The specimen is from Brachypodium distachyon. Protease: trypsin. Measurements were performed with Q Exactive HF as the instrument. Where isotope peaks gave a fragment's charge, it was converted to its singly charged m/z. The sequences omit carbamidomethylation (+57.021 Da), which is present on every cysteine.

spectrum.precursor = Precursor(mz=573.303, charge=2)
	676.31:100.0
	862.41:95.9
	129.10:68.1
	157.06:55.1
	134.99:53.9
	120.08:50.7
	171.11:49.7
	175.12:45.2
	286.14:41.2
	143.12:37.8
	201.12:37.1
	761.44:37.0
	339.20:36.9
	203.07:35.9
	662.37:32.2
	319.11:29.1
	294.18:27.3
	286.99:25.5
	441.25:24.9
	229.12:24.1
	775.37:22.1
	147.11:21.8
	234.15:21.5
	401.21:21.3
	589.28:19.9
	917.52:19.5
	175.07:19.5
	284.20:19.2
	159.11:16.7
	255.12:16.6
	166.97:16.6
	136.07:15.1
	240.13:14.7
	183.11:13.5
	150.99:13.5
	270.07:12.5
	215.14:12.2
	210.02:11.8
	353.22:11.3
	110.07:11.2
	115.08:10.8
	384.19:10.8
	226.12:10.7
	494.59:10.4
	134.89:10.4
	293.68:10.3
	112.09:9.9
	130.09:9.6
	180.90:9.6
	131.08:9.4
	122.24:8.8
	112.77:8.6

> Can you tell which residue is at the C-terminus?
That is arginine (R).

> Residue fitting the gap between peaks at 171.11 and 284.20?
The difference is 113.09, which corresponds to leucine or isoleucine (L/I), residue mass 113.08.

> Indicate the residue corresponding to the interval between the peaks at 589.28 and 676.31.
That is a gap of 87.03, so it matches serine (S) (residue mass 87.03).

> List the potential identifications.
GLLSVSGMPQ(+0.98)R (prob. 0.95)

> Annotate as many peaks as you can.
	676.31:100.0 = y6
	862.41:95.9 = y8
	129.10:68.1 = ?
	157.06:55.1 = ?
	134.99:53.9 = ?
	120.08:50.7 = ?
	171.11:49.7 = b2
	175.12:45.2 = y1
	286.14:41.2 = ?
	143.12:37.8 = a2
	201.12:37.1 = ?
	761.44:37.0 = ?
	339.20:36.9 = ?
	203.07:35.9 = ?
	662.37:32.2 = ?
	319.11:29.1 = ?
	294.18:27.3 = ?
	286.99:25.5 = ?
	441.25:24.9 = ?
	229.12:24.1 = ?
	775.37:22.1 = y7
	147.11:21.8 = ?
	234.15:21.5 = ?
	401.21:21.3 = y3
	589.28:19.9 = y5
	917.52:19.5 = ?
	175.07:19.5 = ?
	284.20:19.2 = b3
	159.11:16.7 = ?
	255.12:16.6 = ?
	166.97:16.6 = ?
	136.07:15.1 = ?
	240.13:14.7 = ?
	183.11:13.5 = ?
	150.99:13.5 = ?
	270.07:12.5 = ?
	215.14:12.2 = ?
	210.02:11.8 = ?
	353.22:11.3 = b4-H2O
	110.07:11.2 = ?
	115.08:10.8 = ?
	384.19:10.8 = y3-NH3
	226.12:10.7 = ?
	494.59:10.4 = ?
	134.89:10.4 = ?
	293.68:10.3 = ?
	112.09:9.9 = imm R-NH3
	130.09:9.6 = ?
	180.90:9.6 = ?
	131.08:9.4 = ?
	122.24:8.8 = ?
	112.77:8.6 = ?